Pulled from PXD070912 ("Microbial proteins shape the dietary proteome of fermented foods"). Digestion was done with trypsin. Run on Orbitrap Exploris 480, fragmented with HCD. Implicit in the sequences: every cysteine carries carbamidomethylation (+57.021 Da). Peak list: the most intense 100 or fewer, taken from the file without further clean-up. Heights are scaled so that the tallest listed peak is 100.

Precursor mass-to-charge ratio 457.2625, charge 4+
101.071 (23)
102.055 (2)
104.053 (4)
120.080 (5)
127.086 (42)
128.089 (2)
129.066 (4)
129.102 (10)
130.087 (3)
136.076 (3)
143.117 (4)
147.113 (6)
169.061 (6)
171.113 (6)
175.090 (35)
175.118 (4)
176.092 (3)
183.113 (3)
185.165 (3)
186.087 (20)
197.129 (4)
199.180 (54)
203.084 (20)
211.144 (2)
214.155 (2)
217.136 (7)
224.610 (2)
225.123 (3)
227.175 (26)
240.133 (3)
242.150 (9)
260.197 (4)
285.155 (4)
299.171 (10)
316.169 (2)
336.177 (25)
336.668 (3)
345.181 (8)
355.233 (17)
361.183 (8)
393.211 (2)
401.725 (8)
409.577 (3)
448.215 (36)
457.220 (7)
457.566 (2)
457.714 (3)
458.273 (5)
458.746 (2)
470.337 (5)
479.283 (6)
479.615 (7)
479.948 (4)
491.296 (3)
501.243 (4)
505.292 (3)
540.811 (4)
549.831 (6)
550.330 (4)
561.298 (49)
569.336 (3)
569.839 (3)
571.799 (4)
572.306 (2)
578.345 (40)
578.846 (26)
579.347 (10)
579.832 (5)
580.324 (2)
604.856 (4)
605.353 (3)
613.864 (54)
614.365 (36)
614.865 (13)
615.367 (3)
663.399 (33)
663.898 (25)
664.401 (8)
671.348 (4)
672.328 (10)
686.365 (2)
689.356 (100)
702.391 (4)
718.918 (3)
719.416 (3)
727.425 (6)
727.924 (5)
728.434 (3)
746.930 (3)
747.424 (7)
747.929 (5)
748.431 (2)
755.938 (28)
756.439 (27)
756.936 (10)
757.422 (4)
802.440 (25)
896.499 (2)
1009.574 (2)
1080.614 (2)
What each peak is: 147.113 y1 +K, 260.197 y2 +L, 470.337 y4 +PL, 549.831 y10++, 578.345 y11++ +G, 613.864 y12++ +A, 409.577 y12+++, 663.399 y13++ +V, 727.425 y14++ +Q, 755.938 y15++ +G, 203.084 b2 +AM, 316.169 b3 +I, 501.243 b5 +GQ, 671.348 b7 +VA, 129.102 y1-H2O, 130.087 y1-NH3, 355.233 y6-H2O++, 569.336 y11-H2O++, 604.856 y12-H2O++, 718.918 y14-NH3++, 746.930 y15-H2O++, 747.424 y15-NH3++, 175.090 a2, 186.087 int AGG, 285.155 int GQV, 299.171 int IGQ, 101.071 Q immonium, 102.055 E immonium, 104.053 M immonium, 176.092 a2 isotope, 550.330 y10++ isotope, 569.839 y11-H2O++ isotope, 578.846 y11++ isotope, 579.347 y11++ 2nd isotope, 605.353 y12-H2O++ isotope, 614.365 y12++ isotope, 614.865 y12++ 2nd isotope, 615.367 y12++ 3rd isotope, 663.898 y13++ isotope, 664.401 y13++ 2nd isotope, 719.416 y14-NH3++ isotope, 727.924 y14++ isotope, 747.929 y15-NH3++ isotope, 748.431 y15-NH3++ 2nd isotope, 756.439 y15++ isotope, 756.936 y15++ 2nd isotope
Likeliest peptide: AMIGQVAGGGRTEKPLLK
Chance of being right: 0.99
Elemental formula: C79H140N24O23S
Calculated mass: 1825.0244 Da
Error: -1.9 ppm
Share of listed intensity explained: 50%
Bond coverage: 10 of 17
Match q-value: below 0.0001
Observed mass: 1825.021 Da
Order taken from the database: A1-M2, G9-K14, P15-L16